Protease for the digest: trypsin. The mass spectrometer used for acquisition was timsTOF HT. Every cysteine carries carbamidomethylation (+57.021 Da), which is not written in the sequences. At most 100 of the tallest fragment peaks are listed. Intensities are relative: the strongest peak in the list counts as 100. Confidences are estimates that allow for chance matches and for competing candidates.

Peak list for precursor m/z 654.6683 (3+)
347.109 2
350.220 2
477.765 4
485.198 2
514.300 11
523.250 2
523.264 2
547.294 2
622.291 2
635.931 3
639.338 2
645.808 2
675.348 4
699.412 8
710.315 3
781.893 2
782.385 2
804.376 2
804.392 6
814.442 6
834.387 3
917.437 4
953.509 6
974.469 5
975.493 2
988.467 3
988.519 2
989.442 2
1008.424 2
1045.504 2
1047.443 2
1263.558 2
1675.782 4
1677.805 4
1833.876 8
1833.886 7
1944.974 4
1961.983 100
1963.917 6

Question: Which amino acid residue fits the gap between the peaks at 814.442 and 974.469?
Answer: The spacing of 160.027 matches cysteine (C) with carbamidomethylation, whose residue mass is 160.031.

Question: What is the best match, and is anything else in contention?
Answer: KGVDFQEIACDGKPELR
How sure: very high, 99%
Runners-up: nothing close

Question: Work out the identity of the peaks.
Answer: 514.300 -> y_4; 699.412 -> y_6 +GK; 814.442 -> y_7 +D; 974.469 -> y_8 +C; 1045.504 -> y_9 +A; 523.264 -> y_9(2+); 781.893 -> y_13(2+); 1677.805 -> y_14 +D; 1833.876 -> y_16 +GV; 917.437 -> y_16(2+); 547.294 -> b_5; 675.348 -> b_6 +Q; 804.392 -> b_7 +E; 988.519 -> b_9 +IA; 1263.558 -> b_11 +CD; 1961.983 -> precursor